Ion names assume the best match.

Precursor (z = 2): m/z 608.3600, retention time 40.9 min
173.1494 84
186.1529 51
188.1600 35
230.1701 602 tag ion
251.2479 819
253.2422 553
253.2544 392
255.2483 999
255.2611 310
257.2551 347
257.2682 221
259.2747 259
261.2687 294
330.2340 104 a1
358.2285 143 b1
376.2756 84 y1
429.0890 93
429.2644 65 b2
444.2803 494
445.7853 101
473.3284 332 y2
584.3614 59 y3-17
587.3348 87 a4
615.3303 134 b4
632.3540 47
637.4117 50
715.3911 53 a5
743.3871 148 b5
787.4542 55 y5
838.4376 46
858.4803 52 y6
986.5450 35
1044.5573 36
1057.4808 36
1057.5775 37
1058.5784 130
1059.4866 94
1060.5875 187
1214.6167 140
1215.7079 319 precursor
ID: [TMT6plex]-QAGEQPK[TMT6plex]
Estimated confidence: 0.90
Formula: C47[13C]8H92N12[15N]2O16
Theoretical neutral mass: 1214.7025 Da
Share of listed intensity explained: 28%
Protein: Endoplasmic reticulum protein 27 (A0A3Q2CEI0)
Location: 245-251
Organism: Cyprinodon variegatus
Residues the ladder does not order: G3-E4

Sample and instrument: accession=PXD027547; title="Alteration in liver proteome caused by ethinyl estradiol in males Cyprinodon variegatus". The sample comes from Cyprinodon variegatus. Sample details: run type: fraction series; material: liver; sex: male; TMT mix: 5 ethinyl estradiol 100 ng/L pools and 5 solvent control (DMSO) pools; time: 7 days exposure. The proteins were cleaved with trypsin. Recorded on LTQ Orbitrap Elite.